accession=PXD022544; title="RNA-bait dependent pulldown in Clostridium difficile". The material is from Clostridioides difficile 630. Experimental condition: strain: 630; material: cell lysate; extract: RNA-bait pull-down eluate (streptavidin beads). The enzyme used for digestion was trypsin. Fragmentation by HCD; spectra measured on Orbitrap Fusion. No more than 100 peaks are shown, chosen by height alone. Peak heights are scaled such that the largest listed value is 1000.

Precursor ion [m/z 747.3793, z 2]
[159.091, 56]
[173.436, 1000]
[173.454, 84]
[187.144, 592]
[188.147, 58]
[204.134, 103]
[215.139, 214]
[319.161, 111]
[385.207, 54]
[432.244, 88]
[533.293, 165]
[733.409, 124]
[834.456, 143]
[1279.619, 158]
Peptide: TLSDGWTTVTIDGK
Match probability: 99%
Modified residues: none
Chemical formula: C65H104N16O24
Mass error: +2.1 ppm
Explained intensity: 61%
Backbone bonds with an ion: 7 of 13
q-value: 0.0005
Source protein: Methionine aminopeptidase (map1, Q18CI4)
Location: 213-226
Taxon: Clostridioides difficile
Precursor neutral mass: 1492.744 Da
Residues whose order the peaks leave open: T1-L2, S3-W6, T8-V9, G13-K14
Assignments: 159.091 is W immonium, 187.144 is a2, 188.147 is a2+i, 204.134 is y2, 215.139 is b2, 319.161 is y3, 432.244 is y4, 533.293 is y5, 733.409 is y7, 834.456 is y8, 1279.619 is y12